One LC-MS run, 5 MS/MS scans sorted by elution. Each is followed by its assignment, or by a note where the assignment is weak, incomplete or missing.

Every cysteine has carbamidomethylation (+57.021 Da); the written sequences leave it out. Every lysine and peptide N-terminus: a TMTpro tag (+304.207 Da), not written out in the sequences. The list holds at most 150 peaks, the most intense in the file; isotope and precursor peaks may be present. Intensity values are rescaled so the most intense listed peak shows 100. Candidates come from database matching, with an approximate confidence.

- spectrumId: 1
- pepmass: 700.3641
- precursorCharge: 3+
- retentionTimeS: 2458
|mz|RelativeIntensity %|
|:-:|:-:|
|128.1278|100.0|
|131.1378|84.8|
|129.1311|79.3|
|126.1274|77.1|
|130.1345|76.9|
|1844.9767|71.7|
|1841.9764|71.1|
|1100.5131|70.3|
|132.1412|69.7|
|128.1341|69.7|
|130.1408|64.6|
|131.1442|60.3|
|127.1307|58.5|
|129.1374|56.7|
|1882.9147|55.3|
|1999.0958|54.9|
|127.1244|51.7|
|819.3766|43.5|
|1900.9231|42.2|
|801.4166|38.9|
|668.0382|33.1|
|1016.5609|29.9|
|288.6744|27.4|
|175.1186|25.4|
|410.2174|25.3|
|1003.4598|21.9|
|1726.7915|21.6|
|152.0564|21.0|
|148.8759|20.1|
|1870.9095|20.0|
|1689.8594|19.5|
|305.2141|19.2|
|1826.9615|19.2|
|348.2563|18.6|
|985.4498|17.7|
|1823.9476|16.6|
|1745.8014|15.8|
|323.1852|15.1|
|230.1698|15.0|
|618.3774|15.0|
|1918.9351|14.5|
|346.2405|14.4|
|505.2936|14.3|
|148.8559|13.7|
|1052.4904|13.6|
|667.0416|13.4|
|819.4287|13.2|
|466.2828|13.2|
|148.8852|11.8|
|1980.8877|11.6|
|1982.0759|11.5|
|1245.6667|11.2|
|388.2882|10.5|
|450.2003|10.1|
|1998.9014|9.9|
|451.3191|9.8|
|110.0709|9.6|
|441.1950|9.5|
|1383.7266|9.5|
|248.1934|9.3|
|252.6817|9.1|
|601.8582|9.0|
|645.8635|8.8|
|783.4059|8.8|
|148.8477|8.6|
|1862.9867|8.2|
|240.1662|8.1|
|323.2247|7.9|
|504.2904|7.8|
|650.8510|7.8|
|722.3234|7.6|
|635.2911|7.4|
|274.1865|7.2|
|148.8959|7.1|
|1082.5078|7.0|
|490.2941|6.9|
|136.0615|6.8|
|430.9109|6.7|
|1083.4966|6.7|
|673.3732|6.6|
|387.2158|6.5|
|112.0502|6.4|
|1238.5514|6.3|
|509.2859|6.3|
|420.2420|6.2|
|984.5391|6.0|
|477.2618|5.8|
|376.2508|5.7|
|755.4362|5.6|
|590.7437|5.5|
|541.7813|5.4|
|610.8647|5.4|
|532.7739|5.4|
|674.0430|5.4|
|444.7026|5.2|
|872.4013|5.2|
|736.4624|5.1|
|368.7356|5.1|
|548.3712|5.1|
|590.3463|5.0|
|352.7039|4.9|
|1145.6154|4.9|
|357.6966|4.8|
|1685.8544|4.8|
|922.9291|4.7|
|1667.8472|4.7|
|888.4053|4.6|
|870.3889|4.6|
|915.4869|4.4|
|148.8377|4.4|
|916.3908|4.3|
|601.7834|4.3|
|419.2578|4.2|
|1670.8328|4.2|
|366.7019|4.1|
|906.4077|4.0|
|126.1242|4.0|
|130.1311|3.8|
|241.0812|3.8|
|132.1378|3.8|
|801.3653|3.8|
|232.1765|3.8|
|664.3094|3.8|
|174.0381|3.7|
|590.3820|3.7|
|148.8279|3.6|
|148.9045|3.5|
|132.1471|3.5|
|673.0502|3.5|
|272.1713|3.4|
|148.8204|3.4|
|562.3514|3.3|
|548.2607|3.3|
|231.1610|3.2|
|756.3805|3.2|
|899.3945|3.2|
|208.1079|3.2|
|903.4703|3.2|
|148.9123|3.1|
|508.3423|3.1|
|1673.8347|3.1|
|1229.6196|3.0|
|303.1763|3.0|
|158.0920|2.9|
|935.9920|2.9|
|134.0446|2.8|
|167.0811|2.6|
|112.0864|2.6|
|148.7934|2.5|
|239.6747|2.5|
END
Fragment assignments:
m/z 175.1186: y(1) +R
m/z 736.4624: y(3) +KE
m/z 368.7356: y(3)++
m/z 376.2508: b(1) +A
m/z 505.2936: b(2) +E
m/z 618.3774: b(3) +I
m/z 755.4362: b(4) +H
m/z 984.5391: b(6) +TQ
m/z 158.0920: y(1)-NH3
m/z 509.2859: y(6)-H3PO4++
m/z 1145.6154: y(7)-H3PO4
m/z 664.3094: y(8)-NH3++
m/z 1383.7266: y(9)-H3PO4
m/z 348.2563: a(1)
m/z 590.3820: a(3)
m/z 110.0709: Imm-H
m/z 112.0864: Imm-R-NH3
m/z 305.2141: cleaved tag
m/z 126.1242: reporter
m/z 126.1274: reporter
m/z 127.1244: reporter
m/z 127.1307: reporter
m/z 128.1278: reporter
m/z 128.1341: reporter
m/z 129.1311: reporter
m/z 129.1374: reporter
m/z 130.1311: reporter
m/z 130.1345: reporter
m/z 130.1408: reporter
m/z 131.1378: reporter
m/z 131.1442: reporter
m/z 132.1378: reporter
m/z 132.1412: reporter
m/z 132.1471: reporter
Best candidate: AEIHTQPS[Phospho]DKER (strong)
Elemental formula: C74[13C]14H146N21[15N]4O31P; Precursor mass error: -0.0 ppm; Intensity explained: 43%; Backbone bonds with an ion: 7 of 11; Taxon: Mus musculus

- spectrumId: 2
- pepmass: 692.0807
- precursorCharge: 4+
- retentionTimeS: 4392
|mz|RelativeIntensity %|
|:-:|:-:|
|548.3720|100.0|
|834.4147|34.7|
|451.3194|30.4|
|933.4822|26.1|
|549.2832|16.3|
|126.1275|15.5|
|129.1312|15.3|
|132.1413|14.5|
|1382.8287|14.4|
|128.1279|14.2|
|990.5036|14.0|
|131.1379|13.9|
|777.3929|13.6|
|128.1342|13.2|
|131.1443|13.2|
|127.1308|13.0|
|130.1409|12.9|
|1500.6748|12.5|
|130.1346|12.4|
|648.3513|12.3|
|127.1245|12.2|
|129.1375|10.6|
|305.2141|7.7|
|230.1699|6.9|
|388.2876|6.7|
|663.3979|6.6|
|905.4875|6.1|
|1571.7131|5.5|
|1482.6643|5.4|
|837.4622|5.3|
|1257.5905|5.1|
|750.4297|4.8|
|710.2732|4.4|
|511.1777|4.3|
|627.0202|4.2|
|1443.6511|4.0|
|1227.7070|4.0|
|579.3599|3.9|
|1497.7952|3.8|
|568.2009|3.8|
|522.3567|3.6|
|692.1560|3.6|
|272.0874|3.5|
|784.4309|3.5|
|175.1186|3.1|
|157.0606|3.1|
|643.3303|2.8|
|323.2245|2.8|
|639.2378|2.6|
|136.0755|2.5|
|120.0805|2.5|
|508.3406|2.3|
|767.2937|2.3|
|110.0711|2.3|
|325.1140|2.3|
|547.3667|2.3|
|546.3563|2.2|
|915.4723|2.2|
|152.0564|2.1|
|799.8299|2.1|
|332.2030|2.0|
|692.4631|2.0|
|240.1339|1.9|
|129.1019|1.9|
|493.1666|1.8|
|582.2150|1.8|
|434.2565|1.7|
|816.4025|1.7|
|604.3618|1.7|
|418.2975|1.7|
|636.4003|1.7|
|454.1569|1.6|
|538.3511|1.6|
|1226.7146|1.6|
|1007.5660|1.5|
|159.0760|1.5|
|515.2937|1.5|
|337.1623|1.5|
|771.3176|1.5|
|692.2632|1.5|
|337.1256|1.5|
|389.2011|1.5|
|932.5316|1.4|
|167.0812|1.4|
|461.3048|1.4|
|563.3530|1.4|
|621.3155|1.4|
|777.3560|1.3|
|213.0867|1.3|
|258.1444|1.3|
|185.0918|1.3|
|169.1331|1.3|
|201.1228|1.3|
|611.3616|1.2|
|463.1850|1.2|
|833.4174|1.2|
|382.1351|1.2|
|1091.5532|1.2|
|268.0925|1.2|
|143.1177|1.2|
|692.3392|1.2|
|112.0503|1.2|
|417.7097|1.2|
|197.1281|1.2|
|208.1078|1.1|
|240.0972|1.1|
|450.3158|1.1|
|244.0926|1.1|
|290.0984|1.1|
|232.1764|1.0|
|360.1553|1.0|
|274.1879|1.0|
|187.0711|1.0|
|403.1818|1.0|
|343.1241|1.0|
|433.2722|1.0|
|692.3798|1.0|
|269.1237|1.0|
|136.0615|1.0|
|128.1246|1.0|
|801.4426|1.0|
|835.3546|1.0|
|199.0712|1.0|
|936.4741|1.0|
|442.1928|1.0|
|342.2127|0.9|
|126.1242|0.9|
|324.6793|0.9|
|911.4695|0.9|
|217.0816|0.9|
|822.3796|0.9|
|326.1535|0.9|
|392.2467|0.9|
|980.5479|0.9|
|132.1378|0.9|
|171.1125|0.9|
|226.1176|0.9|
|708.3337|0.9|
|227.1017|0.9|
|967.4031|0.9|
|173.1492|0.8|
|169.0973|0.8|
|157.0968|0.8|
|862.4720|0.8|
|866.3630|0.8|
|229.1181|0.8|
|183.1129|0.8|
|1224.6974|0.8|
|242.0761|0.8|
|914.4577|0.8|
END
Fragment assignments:
m/z 451.3194: y(1) +K
m/z 548.3720: y(2) +P
m/z 663.3979: y(3) +D
m/z 332.2030: y(3)++
m/z 750.4297: y(4) +S
m/z 837.4622: y(5) +S
m/z 1007.5660: y(7) +GL
m/z 434.2565: b(1) +E
m/z 549.2832: b(2) +D
m/z 648.3513: b(3) +V
m/z 777.3929: b(4) +E
m/z 834.4147: b(5) +G
m/z 933.4822: b(6) +V
m/z 990.5036: b(7) +G
m/z 1091.5532: b(8) +T
m/z 932.5316: y(6)-H2O
m/z 816.4025: b(5)-H2O
m/z 915.4723: b(6)-H2O
m/z 905.4875: a(6)
m/z 129.1019: int GV-CO
m/z 143.1177: int GL-CO
m/z 157.0968: int GV
m/z 159.0760: int GT
m/z 171.1125: int GL
m/z 183.1129: int LS-H2O
m/z 185.0918: int DP-CO
m/z 187.0711: int EG
m/z 201.1228: int LS
m/z 213.0867: int DP
m/z 229.1181: int VE
m/z 240.1339: int VGT-H2O
m/z 244.0926: int GEG
m/z 258.1444: int VGT
m/z 272.0874: int SSD-H2O
m/z 290.0984: int SSD
m/z 403.1818: int LSSD
m/z 305.2141: cleaved tag
m/z 126.1242: reporter
m/z 126.1275: reporter
m/z 127.1245: reporter
m/z 127.1308: reporter
m/z 128.1246: reporter
m/z 128.1279: reporter
m/z 128.1342: reporter
m/z 129.1312: reporter
m/z 129.1375: reporter
m/z 130.1346: reporter
m/z 130.1409: reporter
m/z 131.1379: reporter
m/z 131.1443: reporter
m/z 132.1378: reporter
m/z 132.1413: reporter
Best candidate: EDVEGVGTS[Phospho]DGEGAAGLSSDPK (strong)
Elemental formula: C99[13C]14H184N25[15N]4O48P; Precursor mass error: -0.0 ppm; Intensity explained: 69%; Backbone bonds with an ion: 14 of 21; Taxon: Mus musculus

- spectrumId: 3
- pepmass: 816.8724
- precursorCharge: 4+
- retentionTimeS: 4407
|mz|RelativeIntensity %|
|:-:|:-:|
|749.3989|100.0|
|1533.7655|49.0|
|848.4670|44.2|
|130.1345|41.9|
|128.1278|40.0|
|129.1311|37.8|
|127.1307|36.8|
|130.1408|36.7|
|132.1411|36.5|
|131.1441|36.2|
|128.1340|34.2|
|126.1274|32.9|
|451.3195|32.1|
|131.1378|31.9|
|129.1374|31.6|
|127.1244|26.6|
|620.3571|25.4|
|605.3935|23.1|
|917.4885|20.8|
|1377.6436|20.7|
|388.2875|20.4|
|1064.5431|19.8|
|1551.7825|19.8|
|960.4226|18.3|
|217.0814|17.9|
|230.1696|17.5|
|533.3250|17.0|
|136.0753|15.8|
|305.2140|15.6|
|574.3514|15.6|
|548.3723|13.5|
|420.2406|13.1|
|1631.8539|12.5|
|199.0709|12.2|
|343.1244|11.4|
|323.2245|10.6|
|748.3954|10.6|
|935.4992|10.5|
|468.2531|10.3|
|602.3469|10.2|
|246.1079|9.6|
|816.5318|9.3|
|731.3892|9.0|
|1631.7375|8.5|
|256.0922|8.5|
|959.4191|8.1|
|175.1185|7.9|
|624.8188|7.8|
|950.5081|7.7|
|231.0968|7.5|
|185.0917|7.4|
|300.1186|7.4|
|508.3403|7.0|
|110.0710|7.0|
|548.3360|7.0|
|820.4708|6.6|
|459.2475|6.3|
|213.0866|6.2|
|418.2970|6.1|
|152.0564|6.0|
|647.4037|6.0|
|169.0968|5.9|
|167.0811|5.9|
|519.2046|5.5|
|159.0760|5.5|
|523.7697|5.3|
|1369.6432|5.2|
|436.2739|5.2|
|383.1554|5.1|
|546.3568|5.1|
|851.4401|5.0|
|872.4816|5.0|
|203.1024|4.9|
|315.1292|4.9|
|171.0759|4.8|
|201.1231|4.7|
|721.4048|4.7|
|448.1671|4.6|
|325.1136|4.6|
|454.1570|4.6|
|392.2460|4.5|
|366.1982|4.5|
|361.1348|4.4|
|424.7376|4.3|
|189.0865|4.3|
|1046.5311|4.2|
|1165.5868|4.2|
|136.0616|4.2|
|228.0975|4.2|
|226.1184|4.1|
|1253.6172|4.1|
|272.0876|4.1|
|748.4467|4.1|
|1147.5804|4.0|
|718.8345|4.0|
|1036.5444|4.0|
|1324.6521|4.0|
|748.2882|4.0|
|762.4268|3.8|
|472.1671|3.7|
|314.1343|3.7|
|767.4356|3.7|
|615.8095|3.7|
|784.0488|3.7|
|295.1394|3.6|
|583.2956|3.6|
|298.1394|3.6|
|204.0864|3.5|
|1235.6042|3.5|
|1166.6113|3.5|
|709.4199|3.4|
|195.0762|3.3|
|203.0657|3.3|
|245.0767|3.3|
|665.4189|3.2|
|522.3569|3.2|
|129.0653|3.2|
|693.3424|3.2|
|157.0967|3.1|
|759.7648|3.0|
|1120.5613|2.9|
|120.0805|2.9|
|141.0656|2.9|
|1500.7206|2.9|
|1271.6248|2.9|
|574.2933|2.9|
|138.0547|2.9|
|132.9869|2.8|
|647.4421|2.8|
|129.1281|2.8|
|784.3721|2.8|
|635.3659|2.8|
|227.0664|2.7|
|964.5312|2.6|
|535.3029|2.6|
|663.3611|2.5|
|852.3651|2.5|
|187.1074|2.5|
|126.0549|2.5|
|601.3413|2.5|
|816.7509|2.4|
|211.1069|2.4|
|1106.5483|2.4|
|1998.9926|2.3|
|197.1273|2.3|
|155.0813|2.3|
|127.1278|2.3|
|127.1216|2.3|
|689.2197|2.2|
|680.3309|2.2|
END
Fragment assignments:
m/z 420.2406: b(1) +D
m/z 533.3250: b(2) +L
m/z 620.3571: b(3) +S
m/z 749.3989: b(4) +E
m/z 848.4670: b(5) +V
m/z 935.4992: b(6) +S
m/z 1064.5431: b(7) +E
m/z 1165.5868: b(8) +T
m/z 1324.6521: b(19)++
m/z 159.0760: y(2)-H2O
m/z 246.1079: y(3)-H3PO4
m/z 361.1348: y(4)-H3PO4
m/z 448.1671: y(5)-H3PO4
m/z 519.2046: y(6)-H3PO4
m/z 1369.6432: y(11)-H3PO4
m/z 602.3469: b(3)-H2O
m/z 731.3892: b(4)-H2O
m/z 917.4885: b(6)-H2O
m/z 1046.5311: b(7)-H2O
m/z 1147.5804: b(8)-H2O
m/z 392.2460: a(1)
m/z 721.4048: a(4)
m/z 820.4708: a(5)
m/z 1036.5444: a(7)
m/z 635.3659: int KDS
m/z 647.4037: int DVK
m/z 748.4467: int TDVK
m/z 762.4268: int DVKD
m/z 305.2140: cleaved tag
m/z 126.1274: reporter
m/z 127.1216: reporter
m/z 127.1244: reporter
m/z 127.1278: reporter
m/z 127.1307: reporter
m/z 128.1278: reporter
m/z 128.1340: reporter
m/z 129.1281: reporter
m/z 129.1311: reporter
m/z 129.1374: reporter
m/z 130.1345: reporter
m/z 130.1408: reporter
m/z 131.1378: reporter
m/z 131.1441: reporter
m/z 132.1411: reporter
Best candidate: DLSEVSETTESTDVKDSSEASDS[Phospho]AS (weak) or DLSEVSETTESTDVKDSSEASDSAS[Phospho] (very weak) or DLSEVSETTESTDVKDSSEAS[Phospho]DSAS (very weak) or DLSEVSETTESTDVKDS[Phospho]SEASDSAS (very weak)
The doubt is over which residue is modified.
Taxon: Mus musculus

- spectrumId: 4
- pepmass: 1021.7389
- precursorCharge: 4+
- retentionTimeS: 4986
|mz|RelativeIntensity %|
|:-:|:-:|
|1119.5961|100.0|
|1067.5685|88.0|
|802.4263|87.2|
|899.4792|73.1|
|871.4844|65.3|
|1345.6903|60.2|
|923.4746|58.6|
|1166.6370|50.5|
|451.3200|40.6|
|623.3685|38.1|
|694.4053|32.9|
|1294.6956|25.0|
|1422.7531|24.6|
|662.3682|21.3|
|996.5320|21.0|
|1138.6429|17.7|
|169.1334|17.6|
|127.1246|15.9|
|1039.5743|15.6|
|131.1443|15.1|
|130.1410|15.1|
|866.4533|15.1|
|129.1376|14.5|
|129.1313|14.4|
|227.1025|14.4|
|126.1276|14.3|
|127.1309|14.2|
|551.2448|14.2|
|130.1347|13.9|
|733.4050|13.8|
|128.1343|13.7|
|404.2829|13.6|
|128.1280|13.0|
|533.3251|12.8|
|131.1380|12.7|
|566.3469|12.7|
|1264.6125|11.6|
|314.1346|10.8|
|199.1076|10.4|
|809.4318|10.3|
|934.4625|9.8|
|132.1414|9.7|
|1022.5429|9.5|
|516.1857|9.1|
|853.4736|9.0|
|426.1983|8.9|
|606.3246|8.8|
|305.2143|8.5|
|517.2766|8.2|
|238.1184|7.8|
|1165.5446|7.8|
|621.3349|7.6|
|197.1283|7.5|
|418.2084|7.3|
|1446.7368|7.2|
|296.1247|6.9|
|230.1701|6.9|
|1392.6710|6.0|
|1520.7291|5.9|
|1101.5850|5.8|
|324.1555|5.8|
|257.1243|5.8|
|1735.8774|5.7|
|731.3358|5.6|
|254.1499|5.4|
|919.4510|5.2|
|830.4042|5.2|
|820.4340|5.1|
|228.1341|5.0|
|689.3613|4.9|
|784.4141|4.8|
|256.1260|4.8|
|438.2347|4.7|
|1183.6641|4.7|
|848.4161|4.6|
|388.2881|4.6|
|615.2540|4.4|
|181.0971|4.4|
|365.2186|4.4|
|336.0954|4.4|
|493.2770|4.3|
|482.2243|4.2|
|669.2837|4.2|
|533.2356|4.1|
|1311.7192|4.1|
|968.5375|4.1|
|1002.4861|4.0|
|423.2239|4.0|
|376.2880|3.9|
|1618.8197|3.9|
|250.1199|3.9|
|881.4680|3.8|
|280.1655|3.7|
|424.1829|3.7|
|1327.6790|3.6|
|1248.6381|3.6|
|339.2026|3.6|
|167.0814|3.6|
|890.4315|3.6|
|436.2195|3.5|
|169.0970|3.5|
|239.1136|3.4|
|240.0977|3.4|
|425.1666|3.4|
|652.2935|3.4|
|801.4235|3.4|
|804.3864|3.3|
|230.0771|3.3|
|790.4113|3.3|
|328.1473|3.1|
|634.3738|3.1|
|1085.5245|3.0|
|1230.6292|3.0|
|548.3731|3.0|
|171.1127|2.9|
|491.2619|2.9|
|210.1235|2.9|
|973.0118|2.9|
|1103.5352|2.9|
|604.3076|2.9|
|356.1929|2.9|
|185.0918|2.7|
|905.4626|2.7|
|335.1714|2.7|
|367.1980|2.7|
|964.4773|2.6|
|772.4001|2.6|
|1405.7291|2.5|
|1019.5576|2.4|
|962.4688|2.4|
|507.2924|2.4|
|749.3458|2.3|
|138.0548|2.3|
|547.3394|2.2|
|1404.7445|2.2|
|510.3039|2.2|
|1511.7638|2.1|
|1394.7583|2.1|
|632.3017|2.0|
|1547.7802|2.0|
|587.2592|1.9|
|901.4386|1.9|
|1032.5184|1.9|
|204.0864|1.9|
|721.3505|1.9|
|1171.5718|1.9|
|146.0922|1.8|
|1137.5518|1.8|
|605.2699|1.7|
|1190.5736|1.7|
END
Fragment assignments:
m/z 451.3200: y(1) +K
m/z 566.3469: y(2) +D
m/z 623.3685: y(3) +G
m/z 694.4053: y(4) +A
m/z 809.4318: y(5) +D
m/z 866.4533: y(6) +G
m/z 923.4746: y(7) +G
m/z 1119.5961: y(9) +PV
m/z 1248.6381: y(10) +E
m/z 1345.6903: y(11) +P
m/z 1446.7368: y(12) +T
m/z 1547.7802: y(13) +T
m/z 1618.8197: y(14) +A
m/z 404.2829: b(1) +V
m/z 533.3251: b(2) +E
m/z 662.3682: b(3) +E
m/z 733.4050: b(4) +A
m/z 1165.5446: b(8)
m/z 1264.6125: b(9) +V
m/z 1392.6710: b(10) +Q
m/z 1520.7291: b(11) +Q
m/z 905.4626: y(7)-H2O
m/z 1101.5850: y(9)-H2O
m/z 1230.6292: y(10)-H2O
m/z 1327.6790: y(11)-H2O
m/z 802.4263: b(5)-H3PO4
m/z 899.4792: b(6)-H3PO4
m/z 996.5320: b(7)-H3PO4
m/z 1067.5685: b(8)-H3PO4
m/z 1166.6370: b(9)-H3PO4
m/z 1294.6956: b(10)-H3PO4
m/z 1422.7531: b(11)-H3PO4
m/z 1735.8774: b(14)-H3PO4
m/z 376.2880: a(1)
m/z 634.3738: a(3)
m/z 1137.5518: a(8)
m/z 169.0970: int PA
m/z 169.1334: int PV-CO
m/z 171.1127: int AV
m/z 181.0971: int PT-H2O
m/z 197.1283: int PV
m/z 199.1076: int PT
m/z 227.1025: int PE
m/z 228.1341: int VQ
m/z 230.0771: int GGD
m/z 254.1499: int PVG
m/z 257.1243: int QQ
m/z 296.1247: int PTD-H2O
m/z 314.1346: int PTD
m/z 324.1555: int PEP
m/z 328.1473: int TPE
m/z 336.0954: int AS[Phospho]P
m/z 356.1929: int VQQ
m/z 365.2186: int PPAV
m/z 423.2239: int PEPV
m/z 426.1983: int PVGGD
m/z 482.2243: int PTDPA
m/z 493.2770: int PPAVQ
m/z 621.3349: int PPAVQQ
m/z 305.2143: cleaved tag
m/z 126.1276: reporter
m/z 127.1246: reporter
m/z 127.1309: reporter
m/z 128.1280: reporter
m/z 128.1343: reporter
m/z 129.1313: reporter
m/z 129.1376: reporter
m/z 130.1347: reporter
m/z 130.1410: reporter
m/z 131.1380: reporter
m/z 131.1443: reporter
m/z 132.1414: reporter
Best candidate: VEEAS[Phospho]PPAVQQPTDPAS[Phospho]PTVATTPEPVGGDAGDK (strong) or VEEAS[Phospho]PPAVQQPTDPASPT[Phospho]VATTPEPVGGDAGDK (very weak)
The doubt is over which residue is modified.
Elemental formula: C157[13C]14H275N39[15N]4O67P2; Precursor mass error: +0.1 ppm; Intensity explained: 75%; Backbone bonds with an ion: 21 of 33; Taxon: Mus musculus

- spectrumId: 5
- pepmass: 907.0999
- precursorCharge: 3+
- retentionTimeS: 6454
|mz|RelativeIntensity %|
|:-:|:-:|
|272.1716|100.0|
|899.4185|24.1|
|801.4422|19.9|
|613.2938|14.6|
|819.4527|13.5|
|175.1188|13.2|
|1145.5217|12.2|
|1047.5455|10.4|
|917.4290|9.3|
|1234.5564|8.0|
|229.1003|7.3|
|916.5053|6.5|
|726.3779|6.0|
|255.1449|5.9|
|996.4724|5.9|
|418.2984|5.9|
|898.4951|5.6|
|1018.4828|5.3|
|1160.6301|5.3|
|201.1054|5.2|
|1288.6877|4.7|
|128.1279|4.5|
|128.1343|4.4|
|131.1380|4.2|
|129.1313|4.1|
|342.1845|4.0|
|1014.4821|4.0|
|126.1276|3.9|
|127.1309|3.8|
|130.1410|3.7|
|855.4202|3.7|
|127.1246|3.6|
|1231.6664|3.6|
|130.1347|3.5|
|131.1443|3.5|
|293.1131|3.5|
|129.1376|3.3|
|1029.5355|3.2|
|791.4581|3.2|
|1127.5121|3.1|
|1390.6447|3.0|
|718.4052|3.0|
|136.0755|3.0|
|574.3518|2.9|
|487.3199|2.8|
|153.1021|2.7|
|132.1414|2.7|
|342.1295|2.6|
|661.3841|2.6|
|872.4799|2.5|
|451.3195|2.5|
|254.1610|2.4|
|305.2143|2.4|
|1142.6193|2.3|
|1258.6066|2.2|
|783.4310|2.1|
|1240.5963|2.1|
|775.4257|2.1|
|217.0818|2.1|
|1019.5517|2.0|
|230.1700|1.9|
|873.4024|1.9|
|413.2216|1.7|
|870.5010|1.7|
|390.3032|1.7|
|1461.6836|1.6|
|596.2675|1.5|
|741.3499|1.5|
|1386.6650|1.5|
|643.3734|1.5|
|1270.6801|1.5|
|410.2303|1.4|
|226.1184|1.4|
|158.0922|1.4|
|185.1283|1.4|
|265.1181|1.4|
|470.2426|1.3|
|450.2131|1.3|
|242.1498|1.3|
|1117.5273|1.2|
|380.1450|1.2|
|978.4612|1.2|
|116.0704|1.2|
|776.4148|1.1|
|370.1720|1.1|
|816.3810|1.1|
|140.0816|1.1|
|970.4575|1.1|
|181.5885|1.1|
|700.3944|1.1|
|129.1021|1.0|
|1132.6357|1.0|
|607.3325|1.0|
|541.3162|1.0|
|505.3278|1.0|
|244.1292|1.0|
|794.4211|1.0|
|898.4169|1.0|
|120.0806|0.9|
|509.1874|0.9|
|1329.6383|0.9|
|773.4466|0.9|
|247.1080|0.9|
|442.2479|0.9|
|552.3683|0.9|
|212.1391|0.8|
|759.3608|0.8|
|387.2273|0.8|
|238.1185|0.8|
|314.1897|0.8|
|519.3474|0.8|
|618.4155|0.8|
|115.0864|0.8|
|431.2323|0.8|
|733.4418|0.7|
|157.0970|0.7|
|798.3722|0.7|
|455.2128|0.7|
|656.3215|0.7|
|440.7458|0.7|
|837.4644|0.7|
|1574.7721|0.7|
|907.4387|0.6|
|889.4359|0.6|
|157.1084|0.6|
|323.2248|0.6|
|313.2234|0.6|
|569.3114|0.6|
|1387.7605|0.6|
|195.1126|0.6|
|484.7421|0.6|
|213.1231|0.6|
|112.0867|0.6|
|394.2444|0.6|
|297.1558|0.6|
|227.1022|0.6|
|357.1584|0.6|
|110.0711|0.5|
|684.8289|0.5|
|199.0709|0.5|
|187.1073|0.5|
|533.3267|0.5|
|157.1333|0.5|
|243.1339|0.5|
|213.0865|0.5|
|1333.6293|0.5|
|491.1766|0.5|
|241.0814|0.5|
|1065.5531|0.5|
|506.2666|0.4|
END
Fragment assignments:
m/z 175.1188: y(1) +R
m/z 272.1716: y(2) +P
m/z 613.2938: y(5) +PED
m/z 726.3779: y(6) +L
m/z 855.4202: y(7) +E
m/z 1018.4828: y(8) +Y
m/z 1234.5564: y(10) +SE
m/z 1333.6293: y(11) +V
m/z 1390.6447: y(12) +G
m/z 1461.6836: y(13) +A
m/z 1574.7721: y(14) +L
m/z 418.2984: b(1) +L
m/z 505.3278: b(2) +S
m/z 759.3608: b(4) +S[Phospho]S
m/z 816.3810: b(5) +G
m/z 917.4290: b(6) +T
m/z 1014.4821: b(7) +P
m/z 1145.5217: b(8) +M
m/z 1258.6066: b(9) +L
m/z 1329.6383: b(10) +A
m/z 1386.6650: b(11) +G
m/z 157.1084: y(1)-H2O
m/z 158.0922: y(1)-NH3
m/z 254.1610: y(2)-H2O
m/z 255.1449: y(2)-NH3
m/z 370.1720: y(3)-NH3
m/z 596.2675: y(5)-NH3
m/z 487.3199: b(2)-H2O
m/z 574.3518: b(3)-H3PO4
m/z 661.3841: b(4)-H3PO4
m/z 741.3499: b(4)-H2O
m/z 718.4052: b(5)-H3PO4
m/z 798.3722: b(5)-H2O
m/z 819.4527: b(6)-H3PO4
m/z 899.4185: b(6)-H2O
m/z 916.5053: b(7)-H3PO4
m/z 996.4724: b(7)-H2O
m/z 1047.5455: b(8)-H3PO4
m/z 1127.5121: b(8)-H2O
m/z 1160.6301: b(9)-H3PO4
m/z 1240.5963: b(9)-H2O
m/z 1231.6664: b(10)-H3PO4
m/z 1288.6877: b(11)-H3PO4
m/z 1387.7605: b(12)-H3PO4
m/z 390.3032: a(1)
m/z 889.4359: a(6)
m/z 1117.5273: a(8)
m/z 129.1021: int GV-CO
m/z 157.0970: int GV
m/z 157.1333: int LA-CO
m/z 185.1283: int LA
m/z 187.1073: int VS
m/z 199.0709: int SE-H2O
m/z 201.1054: int PM-CO
m/z 213.0865: int DP
m/z 217.0818: int SE
m/z 226.1184: int GVS-H2O
m/z 227.1022: int PE
m/z 229.1003: int PM
m/z 242.1498: int LAG
m/z 243.1339: int EL
m/z 244.1292: int GVS
m/z 265.1181: int EY-CO
m/z 293.1131: int EY
m/z 342.1295: int PED
m/z 342.1845: int PML
m/z 380.1450: int SEY
m/z 413.2216: int PMLA
m/z 455.2128: int LPED
m/z 470.2426: int PMLAG
m/z 509.1874: int SEYE
m/z 569.3114: int PMLAGV
m/z 112.0867: Imm-R-NH3
m/z 136.0755: Imm-Y
m/z 305.2143: cleaved tag
m/z 126.1276: reporter
m/z 127.1246: reporter
m/z 127.1309: reporter
m/z 128.1279: reporter
m/z 128.1343: reporter
m/z 129.1313: reporter
m/z 129.1376: reporter
m/z 130.1347: reporter
m/z 130.1410: reporter
m/z 131.1380: reporter
m/z 131.1443: reporter
m/z 132.1414: reporter
Best candidate: LSS[Phospho]SGTPMLAGVSEYELPEDPR (weak) or LSSS[Phospho]GTPMLAGVSEYELPEDPR (very weak) or LS[Phospho]SSGTPMLAGVSEYELPEDPR (very weak)
The doubt is over which residue is modified.
Taxon: Mus musculus

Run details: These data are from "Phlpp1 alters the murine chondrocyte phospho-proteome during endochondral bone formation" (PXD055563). The specimen is from Mus musculus. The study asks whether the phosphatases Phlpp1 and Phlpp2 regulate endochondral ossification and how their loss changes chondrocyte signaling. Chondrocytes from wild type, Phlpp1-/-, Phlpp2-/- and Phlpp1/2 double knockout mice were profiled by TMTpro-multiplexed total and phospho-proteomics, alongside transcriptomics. Conditions of this sample: material: chondrocytes; extract: phosphopeptide enriched (Fe-NTA); fraction: 04. Proteins were subjected to digestion with trypsin. The instrument in this experiment was Orbitrap Fusion Lumos.